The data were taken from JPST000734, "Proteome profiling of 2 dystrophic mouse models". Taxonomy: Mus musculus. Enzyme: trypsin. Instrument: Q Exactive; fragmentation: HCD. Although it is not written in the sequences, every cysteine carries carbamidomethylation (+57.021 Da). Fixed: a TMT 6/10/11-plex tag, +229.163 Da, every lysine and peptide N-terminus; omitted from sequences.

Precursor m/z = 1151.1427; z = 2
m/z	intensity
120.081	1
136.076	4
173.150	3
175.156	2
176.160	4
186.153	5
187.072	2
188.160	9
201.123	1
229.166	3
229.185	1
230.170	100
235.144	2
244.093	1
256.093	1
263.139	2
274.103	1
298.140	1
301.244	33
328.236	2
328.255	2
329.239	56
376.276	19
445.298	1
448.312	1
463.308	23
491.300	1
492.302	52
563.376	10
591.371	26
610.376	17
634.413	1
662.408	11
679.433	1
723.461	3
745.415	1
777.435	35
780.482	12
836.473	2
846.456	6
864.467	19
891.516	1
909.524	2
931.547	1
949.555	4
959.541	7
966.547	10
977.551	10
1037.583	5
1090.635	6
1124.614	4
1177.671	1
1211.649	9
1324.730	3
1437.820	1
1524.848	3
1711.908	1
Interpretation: VYVADSLISSAGEGLFSK
Certainty: confident, 99%
Not ruled out: none in contention
Mods: only the fixed ones; Formula: C99[13C]8H171N21[15N]2O32; Calculated monoisotopic mass: 2300.2670 Da; Error: +1.7 ppm; Intensity explained: 93%; Cleavages seen: 17 of 17; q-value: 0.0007; Protein: Histone-lysine N-methyltransferase SETD7 (Setd7, Q8VHL1); Position in protein: 216-233; Protein's organism: Mus musculus; Measured neutral mass: 2300.271 Da; Residues the ladder does not order: none
What each peak is: 376.276 y1 | 463.308 y2 | 610.376 y3 | 723.461 y4 | 780.482 y5 | 909.524 y6 | 966.547 y7 | 1037.583 y8 | 1124.614 y9 | 1211.649 y10 | 1324.730 y11 | 1437.820 y12 | 1524.848 y13 | 329.239 b1 | 492.302 b2 | 591.371 b3 | 662.408 b4 | 777.435 b5 | 864.467 b6 | 977.551 b7 | 1090.635 b8 | 1177.671 b9 | 445.298 y2-H2O | 891.516 y6-H2O | 846.456 b6-H2O | 959.541 b7-H2O | 301.244 a1 | 563.376 a3 | 634.413 a4 | 836.473 a6 | 949.555 a7 | 187.072 AD internal | 201.123 SL internal | 235.144 YV-CO internal | 244.093 GEG internal | 256.093 ADS-H2O internal | 263.139 YV internal | 274.103 ADS internal | 120.081 immonium F | 136.076 immonium Y | 230.170 intact tag